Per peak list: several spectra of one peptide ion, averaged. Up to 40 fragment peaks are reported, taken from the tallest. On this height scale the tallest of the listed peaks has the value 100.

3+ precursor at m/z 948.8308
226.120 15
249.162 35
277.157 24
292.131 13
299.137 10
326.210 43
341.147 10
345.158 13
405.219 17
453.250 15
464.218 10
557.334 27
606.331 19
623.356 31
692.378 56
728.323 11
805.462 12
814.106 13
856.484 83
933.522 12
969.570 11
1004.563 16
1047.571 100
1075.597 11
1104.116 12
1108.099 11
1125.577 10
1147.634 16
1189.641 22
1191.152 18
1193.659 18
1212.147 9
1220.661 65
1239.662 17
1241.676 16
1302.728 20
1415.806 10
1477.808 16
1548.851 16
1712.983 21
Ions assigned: 557.334 = y5, 856.484 = y8, 969.570 = y9, 1193.659 = y11, 1477.808 = y14, 1548.851 = y15, 1047.571 = y20^2, 1104.116 = y21^2, 1147.634 = y22^2, 1191.152 = y23^2, 1241.676 = y24^2, 464.218 = b4, 345.158 = b3-H2O
Likeliest peptide: FSQTSSLPVYSVAGQVSHIPTTPELAK (0.90); else LYQPQDATTNPSLILNAAQIPEYRK (0.05)
PTMs: none; Monoisotopic mass: 2843.4705 Da; Cleavages seen: 11 of 26

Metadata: Species: Escherichia coli. Acquired with HCD fragmentation.